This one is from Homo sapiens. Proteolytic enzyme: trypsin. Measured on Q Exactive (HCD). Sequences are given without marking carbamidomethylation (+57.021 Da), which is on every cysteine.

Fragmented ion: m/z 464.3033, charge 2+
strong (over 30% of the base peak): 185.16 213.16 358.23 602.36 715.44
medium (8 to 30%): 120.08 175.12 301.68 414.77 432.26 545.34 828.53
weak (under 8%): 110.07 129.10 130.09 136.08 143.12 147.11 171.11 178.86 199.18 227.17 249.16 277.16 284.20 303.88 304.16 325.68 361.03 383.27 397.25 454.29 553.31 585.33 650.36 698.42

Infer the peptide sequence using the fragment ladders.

Precursor record: m/z 464.3033 | charge 2+ | neutral mass 926.592 Da.

Beginning at water plus a proton (19.018), read the y ions from the C-terminus:
y1 175.12: +156.10 = R
y2 304.16: +129.04 = E
y3 432.26: +128.10 = K
y4 545.34: +113.08 = L/I
y5 602.36: +57.02 = G
y6 715.44: +113.08 = L/I
y7 828.53: +113.09 = L/I
From the final y ion to the full peptide (MH+): 99.07 = V

In the b series, reading runs from the N-terminus and begins at a proton (1.007):
b2 213.16: +212.15 = a gap, perhaps L/I + V
b4 383.27: +170.11 = a gap, perhaps A + V, or G + L/I

VLLGLKER, calculated mass 926.591 Da, is the peptide that was matched. Caveat: nothing in these steps tells L from I.

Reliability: high, 99%
Annotation: 143.12 = internal LG-CO | 171.11 = internal LG | 175.12 = y1 | 185.16 = a2 | 199.18 = internal LL-CO | 213.16 = b2 | 227.17 = internal LL | 284.20 = internal LLG | 301.68 = y5 2+ | 304.16 = y2 | 358.23 = y6 2+ | 383.27 = b4 | 414.77 = y7 2+ | 432.26 = y3 | 545.34 = y4 | 585.33 = y5-NH3 | 602.36 = y5 | 698.42 = y6-NH3 | 715.44 = y6 | 828.53 = y7